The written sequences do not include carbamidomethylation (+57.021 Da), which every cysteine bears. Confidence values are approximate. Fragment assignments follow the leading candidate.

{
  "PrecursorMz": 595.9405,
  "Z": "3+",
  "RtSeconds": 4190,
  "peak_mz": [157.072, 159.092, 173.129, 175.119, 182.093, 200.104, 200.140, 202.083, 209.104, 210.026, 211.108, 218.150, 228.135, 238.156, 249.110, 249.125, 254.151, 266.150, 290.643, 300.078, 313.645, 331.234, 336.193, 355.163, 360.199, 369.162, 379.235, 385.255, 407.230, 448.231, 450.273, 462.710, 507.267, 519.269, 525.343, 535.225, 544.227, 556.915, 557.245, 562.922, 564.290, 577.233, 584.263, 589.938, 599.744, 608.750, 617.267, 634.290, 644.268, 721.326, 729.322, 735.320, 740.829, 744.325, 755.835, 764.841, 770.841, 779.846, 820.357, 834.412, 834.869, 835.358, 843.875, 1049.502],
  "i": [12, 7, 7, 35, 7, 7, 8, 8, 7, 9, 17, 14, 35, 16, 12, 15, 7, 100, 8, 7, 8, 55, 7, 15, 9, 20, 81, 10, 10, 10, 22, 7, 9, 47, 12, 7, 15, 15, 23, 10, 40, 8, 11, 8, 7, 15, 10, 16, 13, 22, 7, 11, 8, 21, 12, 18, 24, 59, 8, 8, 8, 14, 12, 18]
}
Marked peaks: 159.092 is immonium W, 175.119 is y1, 200.140 is a2, 211.108 is b2-NH3, 228.135 is b2, 448.231 is y3, 519.269 is y4, 562.922 is y16(3+), 589.938 is prec-H2O(3+), 599.744 is y11-H2O(2+), 608.750 is y11(2+), 617.267 is y5-NH3, 634.290 is y5, 644.268 is y12(2+), 721.326 is y6, 735.320 is y14-H2O(2+), 744.325 is y14(2+), 770.841 is y15-H2O(2+), 779.846 is y15(2+), 834.412 is y7, 834.869 is y16-H2O(2+), 835.358 is y16-NH3(2+), 843.875 is y16(2+), 1049.502 is y10
Peptide matches:
  VQASLAEGASLSDAWSR + a calcium ion in place of two protons (+37.947 Da) (site open) | 90%
Source protein: Photosystem II CP47 reaction center protein (psbB, P37255)
Location: 288-304
Protein's organism: Chlamydomonas reinhardtii

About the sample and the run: Sample from Chlamydomonas reinhardtii. The digesting enzyme was trypsin. Spectra from Orbitrap Exploris 480.